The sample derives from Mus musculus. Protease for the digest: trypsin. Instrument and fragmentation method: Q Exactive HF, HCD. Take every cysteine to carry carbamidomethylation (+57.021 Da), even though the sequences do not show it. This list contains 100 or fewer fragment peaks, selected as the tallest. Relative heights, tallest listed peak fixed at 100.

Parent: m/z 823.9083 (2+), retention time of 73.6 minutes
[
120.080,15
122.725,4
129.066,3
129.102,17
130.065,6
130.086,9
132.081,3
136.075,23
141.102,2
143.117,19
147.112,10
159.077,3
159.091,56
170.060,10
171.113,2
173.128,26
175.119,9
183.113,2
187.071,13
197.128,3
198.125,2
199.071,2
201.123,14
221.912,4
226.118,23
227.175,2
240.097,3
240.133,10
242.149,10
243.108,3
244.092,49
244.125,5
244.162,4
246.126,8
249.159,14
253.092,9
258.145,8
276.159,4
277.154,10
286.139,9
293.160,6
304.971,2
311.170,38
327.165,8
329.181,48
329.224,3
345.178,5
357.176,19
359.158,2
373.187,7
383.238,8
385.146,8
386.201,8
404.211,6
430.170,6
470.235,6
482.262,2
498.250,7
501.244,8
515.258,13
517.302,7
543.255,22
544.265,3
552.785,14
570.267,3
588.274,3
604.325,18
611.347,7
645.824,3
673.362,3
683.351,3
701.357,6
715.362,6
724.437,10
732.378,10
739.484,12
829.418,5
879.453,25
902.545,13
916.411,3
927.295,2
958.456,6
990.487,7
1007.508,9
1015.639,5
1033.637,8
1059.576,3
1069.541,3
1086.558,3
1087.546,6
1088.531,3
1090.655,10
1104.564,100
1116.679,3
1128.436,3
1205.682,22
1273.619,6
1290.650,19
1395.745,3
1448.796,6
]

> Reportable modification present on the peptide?
Yes. To report: deamidation on N2.

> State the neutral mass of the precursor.
Computed: 1645.802 Da. Method: (m/z − 1.00728) × 2.

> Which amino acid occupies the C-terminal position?
Lysine (K).

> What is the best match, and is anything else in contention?
AN(deam)GIWPQFQSLQEK
Posterior probability: 98%

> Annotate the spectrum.
imm. F 120.080
y1-H2O 129.102
y1-NH3 130.086
internal GI-CO 143.117
y1 147.112
a2 159.077
imm. W 159.091
internal GI 171.113
internal SL-CO 173.128
internal SL-H2O 183.113
b2 187.071
internal PQ-CO 198.125
internal SL 201.123
internal PQ 226.118
internal LQ 242.149
b3 244.092
y2-H2O 258.145
y2 276.159
internal N(deam)GI 286.139
a4 329.181
b4 357.176
internal PQF 373.187
y3-H2O 386.201
y3 404.211
internal PQFQ 501.244
a5 515.258
y4 517.302
b5 543.255
y9-NH3^2+ 544.265
y9^2+ 552.785
internal PQFQS 588.274
y5 604.325
y10^2+ 645.824
internal PQFQSL 701.357
y6-NH3 715.362
y6 732.378
y7 879.453
y8-NH3 990.487
y8 1007.508
y9-H2O 1086.558
y9-NH3 1087.546
y9 1104.564
y10-NH3 1273.619
y10 1290.650

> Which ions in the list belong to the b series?
b2, b3, b4 and b5.